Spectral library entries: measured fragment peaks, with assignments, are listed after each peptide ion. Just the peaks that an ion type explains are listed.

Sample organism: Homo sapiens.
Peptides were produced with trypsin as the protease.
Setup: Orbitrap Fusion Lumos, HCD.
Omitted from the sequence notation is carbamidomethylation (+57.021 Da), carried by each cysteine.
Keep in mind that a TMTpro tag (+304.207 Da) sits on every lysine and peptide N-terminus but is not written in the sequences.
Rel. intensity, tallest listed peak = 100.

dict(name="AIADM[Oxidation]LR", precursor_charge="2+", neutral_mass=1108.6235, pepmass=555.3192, productMz=[158.092,175.119,271.176,288.203,371.240,376.252,435.238,461.341,489.336,523.320,560.373,647.405,670.388,675.400,758.436,822.435,871.519,917.504], intensity=[2,8,2,2,16,4,5,2,4,100,3,4,1,18,5,3,1,1], label=["y1-NH3","y1","y2-NH3","y2","y3-CH4SO","b1","y3","a2","b2","p-CH4SO++","b3","a4","y6-CH4SO","b4","b5-CH4SO","b5","b6-CH4SO","b6-H2O"])
Est. probability: 0.99

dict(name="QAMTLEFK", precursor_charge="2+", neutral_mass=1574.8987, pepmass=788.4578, productMz=[120.081,305.215,405.279,433.273,451.320,476.315,504.310,598.389,607.357,635.351,708.404,709.420,718.388,727.431,736.399,779.452,779.947,821.487,831.472,840.515,849.483,941.562,950.530,978.525,1072.603,1097.599,1125.593,1143.637], intensity=[6,30,17,93,75,9,64,78,11,64,7,7,11,63,63,13,19,9,16,43,54,51,9,100,46,11,44,54], label=["imm(F)","whole tag","a1","b1","y1","a2","b2","y2","a3","b3","a4","y3-H2O","b4-H2O","y3","b4","p-H2O++","p-NH3++","a5","b5-H2O","y4","b5","y5","a6","b6","y6","a7","b7","y7"])
Est. probability: 0.99

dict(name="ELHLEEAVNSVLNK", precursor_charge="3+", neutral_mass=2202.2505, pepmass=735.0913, productMz=[110.071,202.082,283.140,301.150,305.214,330.130,342.704,399.246,434.257,451.320,463.767,528.288,547.341,548.337,554.801,563.807,565.363,613.341,656.406,670.362,678.447,684.399,704.874,713.878,777.515,797.484,864.547,926.525,961.562,978.589,1055.568,1077.658,1126.608,1225.672], intensity=[7,3,3,4,7,4,34,20,7,24,33,84,11,4,5,100,37,21,4,13,48,20,20,11,10,7,14,7,4,21,7,4,8,4], label=["imm(H)","internal NS","internal VNS-H2O","internal VNS","whole tag","internal EEA","b3++","b4++","b1","y1","b5++","b6++","b2","y2-NH3","b7-H2O++","b7++","y2","b8++","a3","b9++","y3","b3","b10-H2O++","b10++","y4","b4","y5","b5","y6-NH3","y6","b6","y7","b7","b8"])
Est. probability: 0.99

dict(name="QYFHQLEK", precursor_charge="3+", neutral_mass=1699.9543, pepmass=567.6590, productMz=[110.071,120.081,136.076,257.140,266.125,281.680,285.135,305.215,402.251,405.279,433.274,440.736,451.321,479.786,504.765,561.307,561.984,562.353,580.363,596.337,625.829,693.447,715.411,743.405,803.495,804.480,821.506,852.469,880.464,958.564,1008.523,1250.650], intensity=[58,19,8,3,10,4,4,8,10,3,32,33,37,10,46,7,13,9,53,62,6,62,24,100,6,15,25,11,25,11,5,3], label=["imm(H)","imm(F)","imm(Y)","internal FH-CO","internal HQ","y2-H2O++","internal FH","whole tag","y4-H2O++","a1","b1","b4++","y1","y5++","b5++","b6++","p-NH3+++","y2-H2O","y2","b2","b7++","y3","a3","b3","y4-H2O","y4-NH3","y4","a4","b4","y5","b5","b7"])
Est. probability: 0.99

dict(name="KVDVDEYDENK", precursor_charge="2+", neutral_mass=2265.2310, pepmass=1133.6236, productMz=[305.214,451.320,565.362,676.394,694.405,737.516,809.432,836.584,951.610,972.494,973.498,1050.678,1101.535,1125.119,1165.706,1216.564,1294.746,1315.632,1572.838], intensity=[69,68,54,14,77,83,25,39,100,24,28,16,38,17,65,22,19,27,26], label=["whole tag","y1","y2","y3-H2O","y3","b1","y4","b2","b3","y5","y5 iso1","b4","y6","p-NH3++","b5","y7","b6","y8","b8"])
Est. probability: 0.99